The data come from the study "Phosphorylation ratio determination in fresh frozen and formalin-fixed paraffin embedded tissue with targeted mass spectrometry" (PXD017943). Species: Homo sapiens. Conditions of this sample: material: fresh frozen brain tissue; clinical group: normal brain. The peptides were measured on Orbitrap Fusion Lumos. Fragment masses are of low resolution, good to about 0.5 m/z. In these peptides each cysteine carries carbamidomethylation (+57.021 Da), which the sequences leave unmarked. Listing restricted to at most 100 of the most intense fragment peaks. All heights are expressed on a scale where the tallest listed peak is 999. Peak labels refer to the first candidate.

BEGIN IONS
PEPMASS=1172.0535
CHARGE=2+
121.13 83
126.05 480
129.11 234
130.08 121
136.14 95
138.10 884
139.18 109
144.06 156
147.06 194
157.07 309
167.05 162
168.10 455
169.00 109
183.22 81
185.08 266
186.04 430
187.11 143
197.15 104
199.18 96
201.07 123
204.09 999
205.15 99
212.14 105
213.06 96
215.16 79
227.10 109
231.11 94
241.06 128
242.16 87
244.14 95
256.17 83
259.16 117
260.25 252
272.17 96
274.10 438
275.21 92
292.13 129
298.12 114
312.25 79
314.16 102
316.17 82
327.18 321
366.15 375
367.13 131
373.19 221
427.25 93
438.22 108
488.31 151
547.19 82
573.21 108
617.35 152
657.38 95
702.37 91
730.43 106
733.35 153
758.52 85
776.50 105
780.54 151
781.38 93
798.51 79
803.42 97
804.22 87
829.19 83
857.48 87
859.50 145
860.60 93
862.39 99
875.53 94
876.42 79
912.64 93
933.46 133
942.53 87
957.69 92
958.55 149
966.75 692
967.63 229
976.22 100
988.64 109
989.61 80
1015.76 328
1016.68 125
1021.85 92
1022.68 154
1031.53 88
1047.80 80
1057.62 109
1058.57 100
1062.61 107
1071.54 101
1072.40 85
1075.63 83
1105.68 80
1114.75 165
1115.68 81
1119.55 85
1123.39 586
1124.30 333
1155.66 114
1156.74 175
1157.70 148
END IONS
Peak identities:
  129.11 y1-H2O+
  136.14 imm. Y
  147.06 y1+
  157.07 a2+
  167.05 b2-H2O+
  185.08 b2+
  260.25 y2+
  314.16 b3+
  373.19 y3+
  488.31 y4+
  617.35 y5+
  730.43 y6+
  798.51 b14-H2O++
  803.42 b7+
  859.50 y7+
  860.60 y7+ isotope
  933.46 a9+
  966.75 y17-H3PO4++ or y16++
  988.64 y8+
  989.61 y8+ isotope
  1015.76 y17++
  1057.62 y9-H3PO4+
  1123.39 parent-H3PO4++
  1155.66 y9+
Likeliest peptide: AIEPNDYTGKVS[+79.9663]EEIEDIIK
ID confidence: low, 55%
Competing matches: AIEPNDYT[+79.9663]GKVSEEIEDIIK (low, 45%)
Positional isomers that this scan does not fully resolve.
Protein: Gamma-glutamylcyclotransferase (GGCT, O75223)
Residues: 162-181
Protein's organism: Homo sapiens